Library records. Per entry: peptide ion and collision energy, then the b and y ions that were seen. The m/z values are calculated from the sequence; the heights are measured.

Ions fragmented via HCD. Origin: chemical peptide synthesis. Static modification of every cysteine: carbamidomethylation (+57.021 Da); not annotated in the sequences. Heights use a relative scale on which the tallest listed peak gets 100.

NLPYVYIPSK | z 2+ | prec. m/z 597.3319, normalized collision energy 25
[228.134]=16 "b2";
[325.187]=2 "b3";
[331.198]=8 "y3";
[444.282]=2 "y4";
[483.768]=100 "y8++";
[540.310]=2 "y9++";
[607.345]=6 "y5";
[706.413]=9 "y6";
[869.477]=6 "y7";
[966.529]=52 "y8"

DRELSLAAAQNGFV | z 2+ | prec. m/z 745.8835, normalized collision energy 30
[118.086]=7 "y1";
[265.155]=36 "y2";
[272.135]=3 "b2";
[322.176]=4 "y3";
[393.211]=11 "b7++";
[401.178]=7 "b3";
[428.730]=20 "b8++";
[436.219]=7 "y4";
[464.248]=17 "b9++";
[514.262]=22 "b4";
[528.278]=4 "b10++";
[564.278]=10 "y5";
[585.299]=12 "b11++";
[601.294]=14 "b5";
[613.810]=100 "b12++";
[635.315]=6 "y6";
[706.352]=3 "y7";
[714.378]=39 "b6";
[777.389]=2 "y8";
[785.415]=78 "b7";
[856.452]=94 "b8";
[927.489]=73 "b9";
[1055.548]=58 "b10";
[1169.591]=15 "b11";
[1226.612]=34 "b12"

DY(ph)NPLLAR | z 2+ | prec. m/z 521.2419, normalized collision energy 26
[175.119]=7 "y1";
[246.156]=28 "y2";
[285.192]=4 "y5++";
[342.214]=4 "y6++";
[359.064]=36 "b2";
[359.240]=26 "y3";
[472.324]=8 "y4";
[473.107]=41 "b3";
[569.377]=100 "y5";
[570.160]=6 "b4";
[683.244]=7 "b5";
[683.420]=41 "y6";
[796.328]=4 "b6"

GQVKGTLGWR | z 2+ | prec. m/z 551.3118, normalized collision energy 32
[175.119]=11 "y1";
[186.087]=94 "b2";
[285.156]=14 "b3";
[286.164]=2 "b6++";
[361.198]=2 "y2";
[409.238]=31 "y7++";
[418.220]=10 "y3";
[458.772]=18 "y8++";
[470.272]=2 "b5";
[522.801]=2 "y9++";
[531.304]=7 "y4";
[571.320]=2 "b6";
[632.352]=10 "y5";
[689.373]=100 "y6";
[817.468]=58 "y7";
[916.536]=28 "y8";
[927.505]=1 "b9"

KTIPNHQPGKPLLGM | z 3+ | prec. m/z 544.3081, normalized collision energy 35
[150.058]=26 "y1";
[207.080]=20 "y2";
[230.150]=6 "b2";
[320.164]=10 "y3";
[343.234]=14 "b3";
[346.198]=20 "b6++";
[406.739]=12 "y8++";
[410.227]=17 "b7++";
[530.301]=52 "y5";
[539.297]=6 "y10++";
[554.330]=11 "b5";
[644.845]=19 "y12++";
[658.396]=4 "y6";
[691.389]=27 "b6";
[701.387]=5 "y13++";
[715.417]=7 "y7";
[812.470]=100 "y8"

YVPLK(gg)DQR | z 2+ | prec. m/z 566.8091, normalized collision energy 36
[175.119]=5 "y1";
[263.139]=6 "b2";
[303.178]=59 "y2";
[387.217]=3 "y5++";
[418.204]=8 "y3";
[435.743]=44 "y6++";
[660.342]=32 "y4";
[773.426]=30 "y5";
[870.479]=100 "y6"

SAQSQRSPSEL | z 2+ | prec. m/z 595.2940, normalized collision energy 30
[132.102]=39 "y1";
[159.076]=40 "b2";
[287.135]=17 "b3";
[374.167]=15 "b4";
[445.229]=32 "y4";
[465.225]=12 "b9++";
[516.259]=17 "y9++";
[529.747]=22 "b10++";
[532.261]=12 "y5";
[658.327]=17 "b6";
[688.362]=30 "y6";
[745.359]=44 "b7";
[816.421]=26 "y7";
[903.453]=100 "y8";
[929.444]=34 "b9";
[1031.512]=22 "y9";
[1058.486]=21 "b10"

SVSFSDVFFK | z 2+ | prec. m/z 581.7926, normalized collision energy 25
[147.113]=2 "y1";
[187.108]=40 "b2";
[274.140]=8 "b3";
[294.181]=3 "y2";
[441.250]=4 "y3";
[488.742]=4 "y8++";
[540.318]=3 "y4";
[655.345]=3 "y5";
[742.377]=21 "y6";
[889.445]=14 "y7";
[976.477]=100 "y8"